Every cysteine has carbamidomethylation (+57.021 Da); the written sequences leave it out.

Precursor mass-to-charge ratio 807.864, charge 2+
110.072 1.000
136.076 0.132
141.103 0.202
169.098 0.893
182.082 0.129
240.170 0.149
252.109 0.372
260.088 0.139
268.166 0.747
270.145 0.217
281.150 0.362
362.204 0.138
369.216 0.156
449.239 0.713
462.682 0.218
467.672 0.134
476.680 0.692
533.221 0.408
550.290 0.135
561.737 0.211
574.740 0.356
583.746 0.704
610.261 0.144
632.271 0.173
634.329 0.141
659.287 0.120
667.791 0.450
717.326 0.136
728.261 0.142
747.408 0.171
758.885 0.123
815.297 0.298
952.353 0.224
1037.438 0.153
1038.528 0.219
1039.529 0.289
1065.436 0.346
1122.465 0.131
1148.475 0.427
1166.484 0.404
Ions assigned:
182.08 y1 +Y
281.15 y2 +V
449.24 y4 +PA
550.29 y5 +T
252.11 b2 +HN
728.26 b6
815.30 b7 +S
952.35 b8 +H
476.68 b8^2+
1065.44 b9 +L
533.22 b9^2+
1166.48 b10 +T
583.75 b10^2+
632.27 b11^2+ +P
667.79 b12^2+ +A
717.33 b13^2+ +V
467.67 b8-H2O^2+
1148.48 b10-H2O
574.74 b10-H2O^2+
1037.44 a9
141.10 int(PA-CO)
169.10 int(PA)
268.17 int(PAV)
270.15 int(TPA)
369.22 int(TPAV)
110.07 imm H
136.08 imm Y
Possible sequences:
1. HNNCMASHLTPAVY, near certain
Mods: only the fixed ones
Share of listed intensity explained: 82%
Cleavages seen: 9 of 13
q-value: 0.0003
Taxon: Homo sapiens
Residues the ladder does not order: H1-N2, N3-A6

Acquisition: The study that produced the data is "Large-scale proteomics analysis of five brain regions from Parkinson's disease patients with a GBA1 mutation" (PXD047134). The sample was taken from Homo sapiens. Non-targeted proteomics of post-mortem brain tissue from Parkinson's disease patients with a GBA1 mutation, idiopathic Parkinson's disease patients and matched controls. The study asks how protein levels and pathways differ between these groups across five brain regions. The sample: material: brain tissue; clinical group: idiopathic Parkinson's disease. The peptides come from proteins digested with trypsin. Mass spectrometer: Q Exactive HF. Fragmentation method: HCD.